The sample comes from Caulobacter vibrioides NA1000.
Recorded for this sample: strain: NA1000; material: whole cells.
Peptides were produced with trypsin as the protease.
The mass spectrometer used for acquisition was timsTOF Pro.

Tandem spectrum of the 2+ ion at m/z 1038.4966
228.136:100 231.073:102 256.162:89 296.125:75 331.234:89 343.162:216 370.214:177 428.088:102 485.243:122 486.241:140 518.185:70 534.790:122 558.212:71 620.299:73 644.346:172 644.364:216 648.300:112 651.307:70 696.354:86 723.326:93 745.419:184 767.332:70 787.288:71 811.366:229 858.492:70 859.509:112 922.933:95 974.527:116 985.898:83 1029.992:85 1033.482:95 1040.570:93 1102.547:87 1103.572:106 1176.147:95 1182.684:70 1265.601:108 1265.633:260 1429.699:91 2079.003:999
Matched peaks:
mz,ion
331.234,y3 +LAK
644.364,y6 +PES
745.419,y7 +T
858.492,y8 +L
1102.547,y10 +ED
1265.633,y11 +Y
256.162,b3 +AAI
370.214,b4 +N
485.243,b5 +D
648.300,b6 +Y
811.366,b7 +Y
1029.992,prec-NH3++
343.162,int. IND
Peptide call: AAINDYYYEDLTPESLAK (confident)
PTMs: none | Chemical formula: C94H138N20O33 | Calculated monoisotopic mass: 2074.9735 Da | Mass error: +2.5 ppm | Explained intensity: 36% | Bonds covered: 10 of 17 | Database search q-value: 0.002 | Source protein: NADH-quinone oxidoreductase chain E (nuoE, A0A0H3C808) | Protein positions: 147-164 | Taxon: Caulobacter vibrioides | Termini: one end was not made by the enzyme | Stretches of unproven order: A1-I3, E9-D10, P13-S15, L16-K18